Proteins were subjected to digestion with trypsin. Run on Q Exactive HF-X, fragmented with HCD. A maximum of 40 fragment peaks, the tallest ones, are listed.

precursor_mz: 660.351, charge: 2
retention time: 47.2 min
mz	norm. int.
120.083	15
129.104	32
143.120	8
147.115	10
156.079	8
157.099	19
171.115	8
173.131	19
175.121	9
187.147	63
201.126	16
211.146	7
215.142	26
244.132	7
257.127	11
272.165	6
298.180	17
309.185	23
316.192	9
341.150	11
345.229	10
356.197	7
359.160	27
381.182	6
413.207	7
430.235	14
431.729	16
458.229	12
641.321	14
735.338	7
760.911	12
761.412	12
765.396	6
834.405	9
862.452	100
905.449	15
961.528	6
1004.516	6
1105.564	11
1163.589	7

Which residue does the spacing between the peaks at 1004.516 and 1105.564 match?
The distance between the peaks is 101.048, which fits the residue mass of threonine (T), 101.048.

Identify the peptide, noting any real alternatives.
TITVAVDTYVTH, probability 99%

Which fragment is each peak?
156.079: y1, 257.127: y2, 356.197: y3, 735.338: y6, 834.405: y7, 905.449: y8, 1004.516: y9, 1105.564: y10, 215.142: b2, 316.192: b3, 298.180: b3-H2O, 187.147: a2, 272.165: int(TVA)

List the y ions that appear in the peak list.
y1, y2, y3, y6, y7, y8, y9 and y10.